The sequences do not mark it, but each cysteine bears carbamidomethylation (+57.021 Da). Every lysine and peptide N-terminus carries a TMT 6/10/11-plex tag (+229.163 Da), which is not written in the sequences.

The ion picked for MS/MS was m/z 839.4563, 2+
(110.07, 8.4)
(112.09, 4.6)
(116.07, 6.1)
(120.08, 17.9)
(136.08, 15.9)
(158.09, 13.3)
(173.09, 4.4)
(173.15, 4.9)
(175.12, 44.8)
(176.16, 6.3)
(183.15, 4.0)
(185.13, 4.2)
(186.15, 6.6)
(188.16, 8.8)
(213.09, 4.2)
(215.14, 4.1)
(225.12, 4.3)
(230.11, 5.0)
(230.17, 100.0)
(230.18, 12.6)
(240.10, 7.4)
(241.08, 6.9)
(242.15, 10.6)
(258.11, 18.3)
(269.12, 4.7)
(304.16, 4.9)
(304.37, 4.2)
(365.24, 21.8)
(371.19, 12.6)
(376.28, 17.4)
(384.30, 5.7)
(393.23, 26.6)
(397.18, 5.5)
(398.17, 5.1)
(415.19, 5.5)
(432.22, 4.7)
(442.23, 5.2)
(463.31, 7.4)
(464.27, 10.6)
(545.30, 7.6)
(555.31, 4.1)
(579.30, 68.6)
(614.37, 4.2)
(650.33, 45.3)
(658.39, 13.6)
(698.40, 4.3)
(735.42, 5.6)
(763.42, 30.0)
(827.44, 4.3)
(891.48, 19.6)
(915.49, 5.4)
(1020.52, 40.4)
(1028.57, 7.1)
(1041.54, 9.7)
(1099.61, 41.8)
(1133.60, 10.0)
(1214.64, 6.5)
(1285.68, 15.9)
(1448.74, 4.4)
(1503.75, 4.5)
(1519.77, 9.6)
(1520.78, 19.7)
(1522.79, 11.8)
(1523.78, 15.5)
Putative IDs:
1. YADALQEIIQER	99%
Precursor mass error: +2.6 ppm
Matched intensity: 72%
Source protein: Sulfide:quinone oxidoreductase, mitochondrial (SQOR, Q9Y6N5)
Taxon: Homo sapiens
Neutral mass: 1676.898 Da
Order not shown by the fragments: none
Fragment matches: cleaved tag = 230.17, b3 = 579.30, b4 = 650.33, y1 = 175.12, y9 = 1099.61, b7 = 1020.52, b5 = 763.42, b1 = 393.23, a1 = 365.24, b6 = 891.48, internal QE = 258.11, y11 = 1285.68, imm(Y) = 136.08, y5 = 658.39, y1-17 = 158.09, internal LQE = 371.19, internal LQ = 242.15, b2 = 464.27, b8 = 1133.60, y4 = 545.30, internal QE-18 = 240.10, y8 = 1028.57, y10 = 1214.64, a5 = 735.42, y3-17 = 415.19, y7 = 915.49, internal ALQE = 442.23, internal QE-28 = 230.11, y2 = 304.16, y3 = 432.22, imm(R-17) = 112.09, internal AL = 185.13

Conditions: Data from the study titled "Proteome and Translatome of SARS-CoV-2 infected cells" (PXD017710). The sample under study is from Homo sapiens. Digestion: trypsin. Mass spectrometer: Q Exactive HF. Fragmentation method: HCD.